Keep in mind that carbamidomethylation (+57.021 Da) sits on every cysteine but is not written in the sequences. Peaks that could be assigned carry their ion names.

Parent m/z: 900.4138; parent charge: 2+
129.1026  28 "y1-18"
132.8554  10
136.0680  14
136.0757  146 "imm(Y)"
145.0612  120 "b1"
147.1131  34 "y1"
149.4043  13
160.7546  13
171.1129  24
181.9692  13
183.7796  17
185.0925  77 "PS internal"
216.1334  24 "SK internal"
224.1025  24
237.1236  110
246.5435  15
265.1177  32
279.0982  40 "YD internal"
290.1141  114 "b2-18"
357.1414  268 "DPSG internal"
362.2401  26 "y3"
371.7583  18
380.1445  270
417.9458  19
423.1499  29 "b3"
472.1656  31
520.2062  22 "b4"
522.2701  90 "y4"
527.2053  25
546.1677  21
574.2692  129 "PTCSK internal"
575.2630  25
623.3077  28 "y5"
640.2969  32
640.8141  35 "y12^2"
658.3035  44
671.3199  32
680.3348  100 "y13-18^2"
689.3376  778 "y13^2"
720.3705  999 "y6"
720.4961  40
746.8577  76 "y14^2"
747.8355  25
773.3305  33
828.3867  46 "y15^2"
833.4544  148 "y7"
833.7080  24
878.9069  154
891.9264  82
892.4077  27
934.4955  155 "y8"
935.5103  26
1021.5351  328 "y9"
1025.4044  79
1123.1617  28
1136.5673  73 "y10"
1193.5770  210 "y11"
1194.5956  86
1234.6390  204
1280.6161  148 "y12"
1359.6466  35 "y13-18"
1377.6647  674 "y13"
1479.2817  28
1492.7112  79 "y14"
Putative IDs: {"(carb)-TYDPSGDSTLPTCSKK": "confident"}
Modifications: carbamylation on the N-terminus
Theoretical neutral mass: 1798.8043 Da
Error: +4.8 ppm
Source protein: Nucleolar protein 58 (NOP58, Q9Y2X3)
Location: 427-442

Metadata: The origin of the sample is Homo sapiens. Experimental condition: strain: U2OS; treatment: untreated; time: 0 h; extract: His10-SUMO-2 conjugate purification (denaturing). The protein sample was treated with trypsin for digestion. The experiment used HCD for fragmentation.